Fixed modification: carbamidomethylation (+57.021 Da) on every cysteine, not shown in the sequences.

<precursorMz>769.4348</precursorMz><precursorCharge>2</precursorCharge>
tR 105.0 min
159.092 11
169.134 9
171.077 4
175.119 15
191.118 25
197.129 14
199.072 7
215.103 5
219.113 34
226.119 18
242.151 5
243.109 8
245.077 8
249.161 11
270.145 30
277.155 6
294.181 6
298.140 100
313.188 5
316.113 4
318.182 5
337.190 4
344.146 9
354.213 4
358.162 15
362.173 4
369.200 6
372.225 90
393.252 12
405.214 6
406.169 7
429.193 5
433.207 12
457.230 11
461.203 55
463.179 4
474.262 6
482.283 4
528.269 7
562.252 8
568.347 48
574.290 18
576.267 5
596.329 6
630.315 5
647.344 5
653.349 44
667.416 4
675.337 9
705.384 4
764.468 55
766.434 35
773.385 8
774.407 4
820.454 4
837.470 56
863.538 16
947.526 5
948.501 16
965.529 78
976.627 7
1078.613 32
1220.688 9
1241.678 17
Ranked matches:
1. AFVDELVPVPVPQK (99%)
Intensity explained: 37% | Cleavages seen: 9 of 13 | Precursor neutral mass: 1536.855 Da
Fragment ions:
a2 191.118
b2 219.113
internal PVP 294.181
b3 318.182
internal VDE 344.146
y3-H2O 354.213
internal DEL 358.162
internal FVD 362.173
y3 372.225
internal VPVP 393.252
a4 405.214
b4 433.207
internal VDEL 457.230
b5 562.252
y5 568.347
a6 647.344
y6 667.416
b6 675.337
y7 764.468
b7 774.407
y8 863.538
y9 976.627
y11 1220.688

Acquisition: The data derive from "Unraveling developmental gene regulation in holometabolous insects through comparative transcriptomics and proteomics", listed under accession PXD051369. The sample material stems from Bombyx mori. Conditions of this sample: material: whole animal; time: egg, freshly laid (white); stage: egg. For digestion, trypsin was used. Mass spectrometer: Orbitrap Exploris 480. Fragmentation method: HCD.